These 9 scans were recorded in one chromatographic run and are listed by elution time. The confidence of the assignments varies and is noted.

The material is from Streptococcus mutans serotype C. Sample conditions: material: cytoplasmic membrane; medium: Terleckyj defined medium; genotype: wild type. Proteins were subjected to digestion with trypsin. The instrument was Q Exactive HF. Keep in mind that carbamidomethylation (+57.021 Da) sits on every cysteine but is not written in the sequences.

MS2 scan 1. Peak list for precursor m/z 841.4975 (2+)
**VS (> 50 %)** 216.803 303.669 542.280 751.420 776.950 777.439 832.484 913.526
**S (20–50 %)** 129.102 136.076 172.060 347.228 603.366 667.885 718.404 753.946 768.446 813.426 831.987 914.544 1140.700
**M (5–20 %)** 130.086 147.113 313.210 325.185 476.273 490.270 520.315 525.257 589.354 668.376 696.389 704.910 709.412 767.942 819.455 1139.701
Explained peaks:
129.102,y1-H2O
130.086,y1-NH3
147.113,y1
313.210,b2
325.185,internal IPN
347.228,y3
476.273,y4
490.270,b8++
525.257,b4-NH3
542.280,b4
589.354,y5
603.366,b10++
667.885,b11++
718.404,b12++
751.420,b6-NH3
753.946,y13-H2O++
767.942,b13++
768.446,b6
831.987,precursor-H2O++
832.484,precursor-NH3++
913.526,y8
1139.701,y10
1140.700,y10 M+1
Best hit: RRNDLIPNLLETVK picked at isotope +1 (prob. 99%)

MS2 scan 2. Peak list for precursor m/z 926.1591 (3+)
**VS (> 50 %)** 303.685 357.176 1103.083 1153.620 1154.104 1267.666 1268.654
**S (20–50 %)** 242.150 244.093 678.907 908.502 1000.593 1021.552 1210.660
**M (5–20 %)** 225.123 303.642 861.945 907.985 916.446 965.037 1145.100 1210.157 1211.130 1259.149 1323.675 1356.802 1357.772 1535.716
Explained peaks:
225.123,b2-NH3
242.150,b2
244.093,internal QD
357.176,b3
678.907,y11++
907.985,y15++
1000.593,y8
1021.552,y17++
1103.083,y18++
1145.100,y19-NH3++
1153.620,y19++
1210.157,y20++
1210.660,y20++ M+1
1259.149,y21-NH3++
1267.666,y21++
1356.802,y11
Best hit: IQDLTYNLSQQDKIDNELTVIRR picked at isotope +1 (prob. 90%)

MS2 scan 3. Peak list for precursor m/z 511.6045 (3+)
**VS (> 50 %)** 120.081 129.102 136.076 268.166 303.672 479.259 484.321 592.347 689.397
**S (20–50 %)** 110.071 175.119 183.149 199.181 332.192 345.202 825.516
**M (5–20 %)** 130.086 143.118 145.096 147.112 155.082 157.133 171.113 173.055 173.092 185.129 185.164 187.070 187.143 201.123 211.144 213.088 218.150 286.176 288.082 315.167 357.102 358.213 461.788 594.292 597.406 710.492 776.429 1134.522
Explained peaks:
120.081,Imm-F
129.102,y1-H2O
130.086,y1-NH3
145.096,a2
147.112,y1
155.082,b2-H2O
157.133,internal LA-CO
173.055,internal N[Deamidated]G
173.092,b2
183.149,internal PL-CO
185.129,internal LA
187.070,internal AN[Deamidated]
201.123,y2-NH3
211.144,internal PL
218.150,y2
268.166,b3-H2O
286.176,b3
288.082,internal N[Deamidated]GD
315.167,y3-NH3
332.192,y3
345.202,y6++
358.213,internal PLF
479.259,y4
592.347,y5
689.397,y6
776.429,y7
Best hit: ATILAN[Deamidated]GDSPLFNAK (prob. 90%)

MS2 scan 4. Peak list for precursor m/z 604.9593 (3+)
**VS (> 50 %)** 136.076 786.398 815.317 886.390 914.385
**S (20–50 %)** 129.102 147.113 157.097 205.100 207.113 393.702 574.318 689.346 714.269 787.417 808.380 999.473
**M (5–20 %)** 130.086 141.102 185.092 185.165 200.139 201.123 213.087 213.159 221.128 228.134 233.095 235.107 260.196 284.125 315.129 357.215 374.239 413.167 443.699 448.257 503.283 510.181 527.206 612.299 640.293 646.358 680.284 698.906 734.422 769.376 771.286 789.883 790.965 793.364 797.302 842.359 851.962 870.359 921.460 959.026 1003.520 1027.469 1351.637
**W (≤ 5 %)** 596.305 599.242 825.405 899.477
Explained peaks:
129.102,y1-H2O
130.086,y1-NH3
136.076,Imm-Y
147.113,y1
185.092,internal PD-CO
185.165,internal VI-CO
200.139,internal NL-CO
201.123,internal TV
207.113,a2
213.087,internal PD
213.159,internal VI
228.134,internal NL
235.107,b2
260.196,y2
284.125,internal PDA
315.129,internal AEN
357.215,y3-NH3
374.239,y3
393.702,y7++
413.167,internal PDAE
503.283,y4
527.206,internal PDAEN
574.318,y5
640.293,internal PDAENL
689.346,y6
714.269,b6
769.376,y7-NH3
786.398,y7
789.883,y14++
797.302,b7-H2O
815.317,b7
825.405,y15++
886.390,a8
899.477,y8
914.385,b8
999.473,a9
1027.469,b9
1351.637,y12
Best hit: YANLDDTVIPDAENLK, carrying a sodium ion in place of a proton (+21.982 Da) at an undetermined site (prob. 90%)

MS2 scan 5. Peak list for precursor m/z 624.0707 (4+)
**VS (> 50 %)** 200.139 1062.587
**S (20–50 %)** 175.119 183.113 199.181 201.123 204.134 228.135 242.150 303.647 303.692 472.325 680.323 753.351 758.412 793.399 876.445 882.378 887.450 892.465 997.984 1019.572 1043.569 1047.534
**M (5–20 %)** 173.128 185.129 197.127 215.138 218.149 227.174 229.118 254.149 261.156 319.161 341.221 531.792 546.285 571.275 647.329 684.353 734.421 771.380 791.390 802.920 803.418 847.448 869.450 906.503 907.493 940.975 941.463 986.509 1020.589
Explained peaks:
175.119,y1
200.139,a2
228.135,b2
472.325,y4
734.421,y6
802.920,y13++
803.418,y13++ M+1
876.445,y14++
940.975,y15++
997.984,y16++
1047.534,y9
Best hit: NITGLNEFTHRYPSEFN[Deamidated]ALIR (prob. 90%)

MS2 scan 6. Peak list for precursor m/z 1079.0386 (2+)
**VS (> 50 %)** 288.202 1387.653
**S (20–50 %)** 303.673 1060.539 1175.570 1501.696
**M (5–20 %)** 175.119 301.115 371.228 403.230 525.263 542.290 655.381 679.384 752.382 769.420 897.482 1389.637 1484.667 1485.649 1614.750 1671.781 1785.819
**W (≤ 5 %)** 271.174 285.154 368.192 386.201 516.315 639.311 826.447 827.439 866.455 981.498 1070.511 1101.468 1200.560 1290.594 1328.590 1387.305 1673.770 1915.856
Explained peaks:
175.119,y1
271.174,y2-NH3
285.154,internal NGL
288.202,y2
301.115,internal ENG
371.228,b3
386.201,y3-NH3
403.230,y3
516.315,y4
525.263,b5-NH3
542.290,b5
655.381,b6
679.384,y5
752.382,b7-NH3
769.420,b7
826.447,y6
897.482,y7
981.498,b9
1060.539,y8
1175.570,y9
1290.594,y10
1387.653,y11
1484.667,y12-NH3
1501.696,y12
1671.781,y14
1785.819,y15
Best hit: IKENGLNPDDYAFYLDLR picked at isotope +1 (prob. 99%)

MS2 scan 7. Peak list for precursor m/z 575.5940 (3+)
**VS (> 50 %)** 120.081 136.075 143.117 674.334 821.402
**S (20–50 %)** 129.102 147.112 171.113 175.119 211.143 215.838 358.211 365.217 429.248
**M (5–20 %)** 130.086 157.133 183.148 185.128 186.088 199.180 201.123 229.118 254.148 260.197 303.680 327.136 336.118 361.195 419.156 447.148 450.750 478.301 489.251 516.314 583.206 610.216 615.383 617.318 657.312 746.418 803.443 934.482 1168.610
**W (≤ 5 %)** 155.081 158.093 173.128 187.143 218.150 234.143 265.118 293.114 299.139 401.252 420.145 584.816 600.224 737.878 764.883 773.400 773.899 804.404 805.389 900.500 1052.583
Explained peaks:
120.081,Imm-F
136.075,Imm-Y
158.093,y1-NH3
175.119,y1
186.088,internal GQ
265.118,a2
293.114,b2
299.139,internal YY-CO
327.136,internal YY
336.118,internal N[Deamidated]GY
361.195,y2
447.148,b4-H2O
489.251,y3
610.216,b5-H2O
617.318,y4
657.312,y5-NH3
674.334,y5
821.402,y6
934.482,y7
Best hit: YEN[Deamidated]GYYLFGQQWR (prob. 90%)

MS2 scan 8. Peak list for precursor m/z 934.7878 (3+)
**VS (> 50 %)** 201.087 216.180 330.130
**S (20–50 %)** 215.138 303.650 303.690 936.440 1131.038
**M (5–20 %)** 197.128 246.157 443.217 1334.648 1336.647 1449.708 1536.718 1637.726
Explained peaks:
201.087,b2
246.157,y2
330.130,b3
443.217,b4
936.440,y17++
1131.038,y20++
1334.648,y12
1449.708,y13
1536.718,y14
Best hit: AEEIVEFLYATSN[Deamidated]GDKEEFAQALAR (prob. 85%); alternatively other (prob. 15%)

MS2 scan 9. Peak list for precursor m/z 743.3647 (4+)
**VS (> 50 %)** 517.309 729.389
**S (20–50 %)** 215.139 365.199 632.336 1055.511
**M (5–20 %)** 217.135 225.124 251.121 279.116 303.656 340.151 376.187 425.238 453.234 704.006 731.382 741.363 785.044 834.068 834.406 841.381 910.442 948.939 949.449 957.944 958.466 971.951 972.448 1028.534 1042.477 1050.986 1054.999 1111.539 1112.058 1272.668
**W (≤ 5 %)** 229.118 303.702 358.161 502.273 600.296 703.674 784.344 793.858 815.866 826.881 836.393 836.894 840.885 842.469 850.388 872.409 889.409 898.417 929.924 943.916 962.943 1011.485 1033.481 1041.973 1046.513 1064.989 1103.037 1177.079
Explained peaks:
215.139,a2
225.124,b2-H2O
229.118,internal LD
251.121,internal FM-CO
279.116,internal FM
340.151,b3-H2O
358.161,b3
365.199,y7++
376.187,internal DLF
453.234,b4-H2O
517.309,y5
600.296,b5-H2O
632.336,y6
729.389,y7
842.469,y8
1011.485,y18++
1028.534,y9
1054.999,y19++
1103.037,y20-NH3++
1111.539,y20++
1177.079,y21++
1272.668,y11
Best hit: ELDLFMISQEVGQGLPFWLPDGATIR and a calcium ion in place of two protons (+37.947 Da), position not fixed by the fragments (prob. 40%); alternatively other (prob. 60%)